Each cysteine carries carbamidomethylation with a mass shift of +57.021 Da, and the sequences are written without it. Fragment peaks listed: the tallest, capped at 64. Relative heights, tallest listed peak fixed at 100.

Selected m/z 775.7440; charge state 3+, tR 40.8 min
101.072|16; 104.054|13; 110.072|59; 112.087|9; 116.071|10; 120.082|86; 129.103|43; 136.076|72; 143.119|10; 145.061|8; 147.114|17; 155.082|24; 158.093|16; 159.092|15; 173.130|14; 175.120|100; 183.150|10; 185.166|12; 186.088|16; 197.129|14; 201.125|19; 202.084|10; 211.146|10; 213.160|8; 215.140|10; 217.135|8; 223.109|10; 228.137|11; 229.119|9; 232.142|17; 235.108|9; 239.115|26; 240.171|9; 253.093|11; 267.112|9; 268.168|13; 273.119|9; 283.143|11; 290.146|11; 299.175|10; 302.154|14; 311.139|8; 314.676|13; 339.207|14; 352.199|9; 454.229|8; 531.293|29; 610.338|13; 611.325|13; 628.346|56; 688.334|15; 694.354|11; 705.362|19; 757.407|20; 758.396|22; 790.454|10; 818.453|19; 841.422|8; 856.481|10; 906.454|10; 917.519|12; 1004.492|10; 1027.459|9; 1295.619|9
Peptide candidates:
  KDLYANIVLSGGSTMFPGIADR - 0.90
Modifications: none; Molecular formula: C103H165N27O32S; Calculated mass: 2324.1835 Da; Mass error: +11.5 ppm; Bond coverage: 9 of 21; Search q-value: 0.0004; Observed mass: 2324.210 Da
Fragment annotation: 104.054 = immonium M, 112.087 = immonium R-17, 120.082 = immonium F, 136.076 = immonium Y, 145.061 = int. SG, 155.082 = int. PG, 158.093 = y1-17, 173.130 = int. LS-28, 175.120 = y1, 185.166 = int. IV-28, 186.088 = int. AN, 201.125 = int. LS, 202.084 = int. SGG, 213.160 = int. IV, 228.137 = int. NI, 229.119 = int. DL, 235.108 = int. YA, 268.168 = int. PGI, 273.119 = y2-17, 290.146 = y2, 299.175 = int. ANI, 302.154 = int. FPG, 314.676 = y6^2, 339.207 = b3-18, 531.293 = y5, 610.338 = y6-18, 611.325 = y6-17, 628.346 = y6, 688.334 = b6-17, 705.362 = b6, 757.407 = y7-18, 758.396 = y7-17, 790.454 = a7, 818.453 = b7, 906.454 = y8, 917.519 = b8, 1295.619 = y13

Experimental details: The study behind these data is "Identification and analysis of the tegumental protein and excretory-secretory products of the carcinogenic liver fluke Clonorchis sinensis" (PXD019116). Organisms in this study: Rattus norvegicus and Clonorchis sinensis. Protease: trypsin. Instrument of acquisition: LTQ Orbitrap Elite.